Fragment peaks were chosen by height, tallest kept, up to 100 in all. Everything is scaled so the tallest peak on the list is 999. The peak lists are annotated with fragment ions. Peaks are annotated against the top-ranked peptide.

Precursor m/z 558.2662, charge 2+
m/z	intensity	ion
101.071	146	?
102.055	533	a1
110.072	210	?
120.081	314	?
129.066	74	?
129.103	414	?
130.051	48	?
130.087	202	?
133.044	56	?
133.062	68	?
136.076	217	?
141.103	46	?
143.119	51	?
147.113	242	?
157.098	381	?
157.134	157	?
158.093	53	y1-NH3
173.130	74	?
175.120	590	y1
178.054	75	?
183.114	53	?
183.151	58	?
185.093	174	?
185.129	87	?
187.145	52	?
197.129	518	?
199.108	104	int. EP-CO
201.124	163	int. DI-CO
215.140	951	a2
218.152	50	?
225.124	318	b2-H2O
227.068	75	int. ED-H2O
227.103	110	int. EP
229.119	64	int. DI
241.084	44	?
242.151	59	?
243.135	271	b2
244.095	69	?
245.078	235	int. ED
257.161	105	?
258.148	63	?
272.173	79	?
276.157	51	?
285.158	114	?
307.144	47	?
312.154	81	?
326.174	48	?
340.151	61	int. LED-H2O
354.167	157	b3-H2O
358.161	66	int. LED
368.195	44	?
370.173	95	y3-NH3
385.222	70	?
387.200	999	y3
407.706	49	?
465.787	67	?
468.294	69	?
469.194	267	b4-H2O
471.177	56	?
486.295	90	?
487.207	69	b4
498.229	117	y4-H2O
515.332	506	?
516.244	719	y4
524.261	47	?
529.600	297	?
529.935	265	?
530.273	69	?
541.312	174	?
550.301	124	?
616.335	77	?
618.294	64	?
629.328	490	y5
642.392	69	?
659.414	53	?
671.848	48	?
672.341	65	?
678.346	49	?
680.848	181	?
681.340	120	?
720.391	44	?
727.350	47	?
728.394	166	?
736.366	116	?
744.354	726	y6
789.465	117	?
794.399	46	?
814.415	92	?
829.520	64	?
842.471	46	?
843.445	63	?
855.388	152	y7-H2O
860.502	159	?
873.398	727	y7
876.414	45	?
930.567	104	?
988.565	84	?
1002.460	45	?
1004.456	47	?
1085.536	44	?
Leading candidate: ELEDIEPDR
Confidence: 99%
Mods: none; Molecular formula: C46H74N12O20; Monoisotopic mass: 1114.5142 Da; Error: +3.2 ppm; Explained intensity: 49%; Neutral mass: 1114.518 Da; Order not shown by the fragments: E1-L2, P7-D8

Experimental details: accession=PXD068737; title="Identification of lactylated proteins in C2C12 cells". Derived from Mus musculus. Experimental condition: strain: C2C12; material: cells; treatment: lactate; dose: 50 mM; extract: anti-lactyl-lysine immunoprecipitation. Cleavage enzyme: trypsin. Note that the data were acquired on Orbitrap Exploris 480 with HCD fragmentation.